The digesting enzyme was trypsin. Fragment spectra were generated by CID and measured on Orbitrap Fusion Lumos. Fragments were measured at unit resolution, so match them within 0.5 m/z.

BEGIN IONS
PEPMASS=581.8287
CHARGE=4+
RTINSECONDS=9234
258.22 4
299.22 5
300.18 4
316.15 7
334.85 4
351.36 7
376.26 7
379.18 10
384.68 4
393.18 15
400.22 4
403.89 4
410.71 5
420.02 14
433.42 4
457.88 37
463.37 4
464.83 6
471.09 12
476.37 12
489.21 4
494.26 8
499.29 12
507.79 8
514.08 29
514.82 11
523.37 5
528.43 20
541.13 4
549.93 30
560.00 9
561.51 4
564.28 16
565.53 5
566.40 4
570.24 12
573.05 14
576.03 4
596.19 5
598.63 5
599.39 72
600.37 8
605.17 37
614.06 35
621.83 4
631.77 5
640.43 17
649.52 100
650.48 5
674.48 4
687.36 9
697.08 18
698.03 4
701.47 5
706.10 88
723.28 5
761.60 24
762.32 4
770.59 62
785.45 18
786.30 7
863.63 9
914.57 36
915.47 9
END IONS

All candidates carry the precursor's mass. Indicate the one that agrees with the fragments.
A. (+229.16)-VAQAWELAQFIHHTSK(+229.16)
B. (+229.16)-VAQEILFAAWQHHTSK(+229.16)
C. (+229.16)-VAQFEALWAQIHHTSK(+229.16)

Which one? A, (+229.16)-VAQAWELAQFIHHTSK(+229.16). The number of matched b and y ions is 24 for A, 13 for B and 15 for C.

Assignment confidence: 0.99
Annotated peaks:
mz,ion
376.26,y1
463.37,y2
564.28,y3
701.47,y4
420.02,y5 2+
476.37,y6 2+
649.52,y9 2+
706.10,y10 2+
471.09,y10 3+
770.59,y11 2+
863.63,y12 2+
400.22,b2
528.43,b3
599.39,b4
785.45,b5
914.57,b6
457.88,b6 2+
549.93,b8 2+
687.36,b10 2+
640.43,y9-H2O 2+
697.08,y10-H2O 2+
761.60,y11-H2O 2+
605.17,b9-H2O 2+ or y8-H2O 2+
614.06,y8 2+ or b9 2+
600.37,b4 M+1
786.30,b5 M+1
915.47,b6 M+1